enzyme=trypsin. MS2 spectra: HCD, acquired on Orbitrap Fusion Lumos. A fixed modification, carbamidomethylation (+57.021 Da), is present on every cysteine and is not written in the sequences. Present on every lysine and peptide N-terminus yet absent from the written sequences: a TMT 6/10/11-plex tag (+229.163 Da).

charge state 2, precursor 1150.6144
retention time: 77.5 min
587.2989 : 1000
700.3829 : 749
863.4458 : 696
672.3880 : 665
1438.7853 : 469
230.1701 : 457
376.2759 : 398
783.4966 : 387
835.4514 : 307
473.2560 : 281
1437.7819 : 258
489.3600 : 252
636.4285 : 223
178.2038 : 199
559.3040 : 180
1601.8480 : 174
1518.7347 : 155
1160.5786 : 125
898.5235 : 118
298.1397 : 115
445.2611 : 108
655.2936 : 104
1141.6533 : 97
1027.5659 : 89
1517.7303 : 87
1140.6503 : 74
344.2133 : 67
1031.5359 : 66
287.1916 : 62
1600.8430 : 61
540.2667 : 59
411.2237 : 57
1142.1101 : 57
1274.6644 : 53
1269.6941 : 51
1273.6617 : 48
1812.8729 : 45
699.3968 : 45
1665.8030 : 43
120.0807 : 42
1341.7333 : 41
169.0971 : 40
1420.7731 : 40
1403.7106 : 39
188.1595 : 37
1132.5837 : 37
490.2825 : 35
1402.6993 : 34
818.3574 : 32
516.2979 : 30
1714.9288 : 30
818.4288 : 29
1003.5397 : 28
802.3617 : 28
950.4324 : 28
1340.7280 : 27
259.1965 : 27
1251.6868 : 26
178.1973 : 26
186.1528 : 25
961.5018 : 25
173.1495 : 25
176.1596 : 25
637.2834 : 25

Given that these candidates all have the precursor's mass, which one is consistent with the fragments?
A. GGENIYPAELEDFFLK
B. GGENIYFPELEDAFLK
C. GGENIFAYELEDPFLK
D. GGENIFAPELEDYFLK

A.

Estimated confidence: confident, 99%
Ions assigned:
  587.2989 b4
  700.3829 b5
  863.4458 b6
  672.3880 a5
  230.1701 whole tag
  376.2759 y1
  783.4966 y4
  835.4514 a6
  473.2560 b3
  1437.7819 y10
  489.3600 y2
  636.4285 y3
  559.3040 a4
  1518.7347 b12 iso1
  1160.5786 b9
  898.5235 y5
  298.1397 PAE internal
  445.2611 a3
  655.2936 PAELED internal
  1141.6533 y7 iso1
  1027.5659 y6
  1517.7303 b12
  1140.6503 y7
  344.2133 b2
  1031.5359 b8
  287.1916 b1
  1600.8430 y11
  540.2667 PAELE internal
  411.2237 PAEL internal
  1142.1101 precursor-17^2
  1274.6644 b10 iso1
  1269.6941 y8
  1273.6617 b10
  120.0807 imm F
  1341.7333 y9 iso1
  169.0971 PA internal
  1403.7106 b11 iso1
  1132.5837 a9
  1402.6993 b11
  1003.5397 a8
  1340.7280 y9
  259.1965 a1
  1251.6868 y8-18